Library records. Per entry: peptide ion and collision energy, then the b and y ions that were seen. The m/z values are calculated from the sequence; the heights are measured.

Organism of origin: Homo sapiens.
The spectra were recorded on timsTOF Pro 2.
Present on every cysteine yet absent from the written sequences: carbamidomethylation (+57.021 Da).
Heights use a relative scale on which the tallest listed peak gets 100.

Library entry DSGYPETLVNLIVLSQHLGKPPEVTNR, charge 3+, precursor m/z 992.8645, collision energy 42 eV
<peaks>
    260.088;39 <b3>
    423.151;100 <b4>
    489.278;15 <y4>
    520.204;18 <b5>
    618.321;17 <y5>
    624.346;30 <y11 2+>
    649.246;49 <b6>
    715.373;14 <y6>
    731.892;32 <y13 2+>
    750.294;19 <b7>
    788.434;33 <y14 2+>
    812.426;27 <y7>
    837.968;37 <y15 2+>
    863.378;33 <b8>
    894.510;21 <y16 2+>
    962.447;34 <b9>
    997.543;17 <y9>
    1008.073;24 <y18 2+>
    1057.608;28 <y19 2+>
    1114.150;17 <y20 2+>
    1164.674;8 <y21 2+>
    1229.195;17 <y22 2+>
    1247.686;25 <y11>
    1277.721;54 <y23 2+>
</peaks>

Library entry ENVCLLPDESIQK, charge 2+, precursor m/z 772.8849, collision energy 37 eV
<peaks>
    244.093;88 <b2>
    343.161;81 <b3>
    475.287;71 <y4>
    503.192;46 <b4>
    604.330;52 <y5>
    616.276;65 <b5>
    729.360;83 <b6>
    816.410;100 <y7>
    929.494;25 <y8>
    1042.578;54 <y9>
</peaks>

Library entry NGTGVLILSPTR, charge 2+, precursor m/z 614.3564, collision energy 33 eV
<peaks>
    330.141;17 <b4>
    373.219;18 <y3>
    429.209;26 <b5>
    460.251;54 <y4>
    542.293;20 <b6>
    573.336;86 <y5>
    655.377;15 <b7>
    686.420;62 <y6>
    768.461;17 <b8>
    799.504;100 <y7>
    898.572;24 <y8>
    955.594;30 <y9>
    1056.641;20 <y10>
    1113.663;12 <y11>
</peaks>

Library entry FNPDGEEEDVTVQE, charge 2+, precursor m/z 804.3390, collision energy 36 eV
<peaks>
    262.119;100 <b2>
    276.119;93 <y2>
    375.187;78 <y3>
    476.235;32 <y4>
    531.220;13 <b5>
    575.304;49 <y5>
    660.262;28 <b6>
    789.305;11 <b7>
    918.348;26 <b8>
    948.416;39 <y8>
    1033.375;26 <b9>
    1132.443;23 <b10>
</peaks>

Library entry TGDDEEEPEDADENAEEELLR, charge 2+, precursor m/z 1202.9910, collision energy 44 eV
<peaks>
    389.130;20 <b4>
    401.287;46 <y3>
    518.173;54 <b5>
    530.330;45 <y4>
    647.216;39 <b6>
    659.372;27 <y5>
    776.258;100 <b7>
    788.415;62 <y6>
    859.452;46 <y7>
    973.495;45 <y8>
    1002.353;45 <b9>
</peaks>

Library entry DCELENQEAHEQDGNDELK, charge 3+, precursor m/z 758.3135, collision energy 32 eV
<peaks>
    276.065;50 <b2>
    389.239;10 <y3>
    405.107;82 <b3>
    504.266;33 <y4>
    518.192;82 <b4>
    592.763;43 <y10 2+>
    613.741;63 <b10 2+>
    628.281;43 <y11 2+>
    647.234;44 <b5>
    675.331;12 <y6>
    692.802;55 <y12 2+>
    756.832;52 <y13 2+>
    761.277;11 <b6>
    813.853;76 <y14 2+>
    878.374;100 <y15 2+>
    889.336;22 <b7>
    934.917;52 <y16 2+>
    999.438;27 <y17 2+>
    1018.378;25 <b8>
    1047.459;38 <y9>
    1079.453;11 <y18 2+>
</peaks>

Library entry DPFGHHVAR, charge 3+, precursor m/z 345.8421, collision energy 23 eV
<peaks>
    241.645;56 <y4 2+>
    246.156;31 <y2>
    310.175;19 <y5 2+>
    338.686;54 <y6 2+>
    345.224;50 <y3>
    412.220;47 <y7 2+>
    460.746;28 <y8 2+>
    482.283;45 <y4>
    619.342;100 <y5>
    676.364;21 <y6>
    823.432;27 <y7>
</peaks>

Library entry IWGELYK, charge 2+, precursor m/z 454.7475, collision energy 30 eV
<peaks>
    300.171;16 <b2>
    310.176;42 <y2>
    423.260;27 <y3>
    486.235;17 <b4>
    552.303;18 <y4>
    609.324;100 <y5>
    795.404;36 <y6>
</peaks>

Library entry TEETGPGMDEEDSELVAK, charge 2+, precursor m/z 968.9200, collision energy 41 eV
<peaks>
    231.098;28 <b2>
    317.218;26 <y3>
    360.140;23 <b3>
    430.302;17 <y4>
    461.188;11 <b4>
    518.209;100 <b5>
    559.345;43 <y5>
    615.262;14 <b6>
    646.377;25 <y6>
    672.284;29 <b7>
    803.324;15 <b8>
    890.447;13 <y8>
    918.351;14 <b9>
    1019.489;6 <y9>
    1047.394;6 <b10>
    1134.516;7 <y10>
    1476.652;11 <y14>
    1577.700;10 <y15>
</peaks>

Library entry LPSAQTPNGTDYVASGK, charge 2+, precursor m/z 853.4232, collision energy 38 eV
<peaks>
    291.166;58 <y3>
    298.176;43 <b3>
    362.203;100 <y4>
    369.213;67 <b4>
    461.272;48 <y5>
    497.272;62 <b5>
    598.320;70 <b6>
    624.335;26 <y6>
    739.362;30 <y7>
    809.415;12 <b8>
    840.410;54 <y8>
    897.431;45 <y9>
    1082.511;15 <b11>
    1108.527;55 <y11>
    1337.633;52 <y13>
    1415.680;38 <b14>
</peaks>

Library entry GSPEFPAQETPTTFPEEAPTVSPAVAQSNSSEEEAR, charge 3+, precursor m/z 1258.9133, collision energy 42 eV
<peaks>
    375.199;45 <y3>
    518.225;55 <b5>
    737.842;100 <y14 2+>
    781.358;74 <y15 2+>
    814.373;43 <b8>
    929.943;43 <y18 2+>
    943.416;21 <b9>
    965.461;40 <y19 2+>
    1008.423;19 <y9>
    1044.463;21 <b10>
    1143.030;77 <y22 2+>
    1207.519;57 <y11>
</peaks>

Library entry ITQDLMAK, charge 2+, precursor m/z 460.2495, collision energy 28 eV
<peaks>
    218.150;22 <y2>
    349.190;28 <y3>
    458.225;19 <b4>
    462.274;56 <y4>
    577.301;11 <y5>
    705.360;100 <y6>
    806.408;96 <y7>
</peaks>

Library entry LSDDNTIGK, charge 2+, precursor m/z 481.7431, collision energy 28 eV
<peaks>
    317.218;26 <y3>
    418.266;35 <y4>
    646.268;29 <b6>
    647.336;14 <y6>
    762.363;16 <y7>
    849.395;100 <y8>
</peaks>